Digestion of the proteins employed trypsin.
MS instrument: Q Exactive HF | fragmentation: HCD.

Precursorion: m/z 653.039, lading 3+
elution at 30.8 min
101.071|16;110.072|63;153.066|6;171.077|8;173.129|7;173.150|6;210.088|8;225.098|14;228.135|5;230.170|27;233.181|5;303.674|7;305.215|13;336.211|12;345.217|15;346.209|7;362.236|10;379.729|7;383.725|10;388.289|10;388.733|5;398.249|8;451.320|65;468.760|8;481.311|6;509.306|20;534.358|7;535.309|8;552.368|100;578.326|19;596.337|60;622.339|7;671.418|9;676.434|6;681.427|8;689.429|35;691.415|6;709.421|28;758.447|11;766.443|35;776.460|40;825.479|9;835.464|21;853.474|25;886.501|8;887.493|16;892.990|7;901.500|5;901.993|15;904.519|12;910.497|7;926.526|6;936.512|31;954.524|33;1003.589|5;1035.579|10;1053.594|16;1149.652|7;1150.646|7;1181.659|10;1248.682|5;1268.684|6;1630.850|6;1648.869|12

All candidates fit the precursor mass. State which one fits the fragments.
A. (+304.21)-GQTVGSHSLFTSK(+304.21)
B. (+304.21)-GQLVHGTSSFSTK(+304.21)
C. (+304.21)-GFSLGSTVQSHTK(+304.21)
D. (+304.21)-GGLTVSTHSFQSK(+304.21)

Candidate C. Compare the matched b and y ions: 2 for A, 3 for B, 19 for C and 2 for D.

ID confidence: secure
Ions assigned: 101.071 imm Q; 110.072 imm H; 225.098 int SH; 228.135 int VQ; 305.215 whole tag; 336.211 y3-H2O++; 345.217 y3++; 362.236 b1; 379.729 y4-H2O++; 388.733 y4++; 451.320 y1; 481.311 a2; 509.306 b2; 534.358 y2-H2O; 552.368 y2; 578.326 b3-H2O; 596.337 b3; 671.418 y3-H2O; 681.427 a4; 689.429 y3; 691.415 b4-H2O; 709.421 b4; 758.447 y4-H2O; 766.443 b5; 776.460 y4; 825.479 a6; 835.464 b6-H2O; 853.474 b6; 886.501 y5-H2O; 887.493 y5-NH3; 904.519 y5; 926.526 a7; 936.512 b7-H2O; 954.524 b7; 1003.589 y6; 1035.579 b8-H2O; 1053.594 b8; 1181.659 b9; 1248.682 y9; 1268.684 b10